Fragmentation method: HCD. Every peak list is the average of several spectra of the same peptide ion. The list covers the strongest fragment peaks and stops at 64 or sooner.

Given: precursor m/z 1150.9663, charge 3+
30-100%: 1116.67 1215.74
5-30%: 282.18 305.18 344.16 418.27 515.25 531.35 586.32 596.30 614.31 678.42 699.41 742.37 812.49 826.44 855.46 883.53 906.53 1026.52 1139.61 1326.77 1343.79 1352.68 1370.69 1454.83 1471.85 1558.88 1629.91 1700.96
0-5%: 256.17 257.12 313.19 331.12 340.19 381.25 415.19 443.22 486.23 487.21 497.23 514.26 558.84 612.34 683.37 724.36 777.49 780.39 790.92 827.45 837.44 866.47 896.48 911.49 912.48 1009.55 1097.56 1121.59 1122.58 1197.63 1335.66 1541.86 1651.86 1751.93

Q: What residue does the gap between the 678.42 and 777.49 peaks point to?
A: gap=99.07; residue=valine (V); residue mass=99.07

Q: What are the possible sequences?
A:
1. ALASGDVQIGNLGSSPLAVAASQQVPIEVFLLASK 0.99

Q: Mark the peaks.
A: b3 = 256.17; int QQ = 257.12; int PLA = 282.18; y3 = 305.18; int AVAA = 313.19; int ASGD = 331.12; int PIE = 340.19; int SQQ = 344.16; int PLAV = 381.25; int ASQQ = 415.19; y4 = 418.27; int SQQV = 443.22; b6-H2O = 497.23; b6 = 515.25; y5 = 531.35; y10^2+ = 558.84; a7 = 586.32; b7-H2O = 596.30; b7 = 614.31; y6 = 678.42; int PIEVFL = 699.41; b8-H2O = 724.36; b8 = 742.37; y7 = 777.49; a9 = 827.45; b9-H2O = 837.44; b9 = 855.46; y8 = 906.53; b10 = 912.48; b11 = 1026.52; y10 = 1116.67; b12-H2O = 1121.59; b12-NH3 = 1122.58; b12 = 1139.61; y11 = 1215.74; y12-NH3 = 1326.77; y12 = 1343.79; b15-H2O = 1352.68; b15 = 1370.69; y13-NH3 = 1454.83; y13 = 1471.85; y14-NH3 = 1541.86; y14 = 1558.88; y15 = 1629.91; b18 = 1651.86; y16 = 1700.96

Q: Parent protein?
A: Taurine-binding periplasmic protein (tauA, Q47537), residues 67 to 101.

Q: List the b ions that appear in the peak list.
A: b3, b6, b7, b8, b9, b10, b11, b12, b15 and b18.

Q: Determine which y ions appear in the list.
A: y3, y4, y5, y6, y7, y8, y10, y11, y12, y13, y14, y15 and y16.

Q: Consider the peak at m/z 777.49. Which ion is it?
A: That's y7 at m/z 777.49, in other words the last 7 residues (VFLLASK), charge 1+.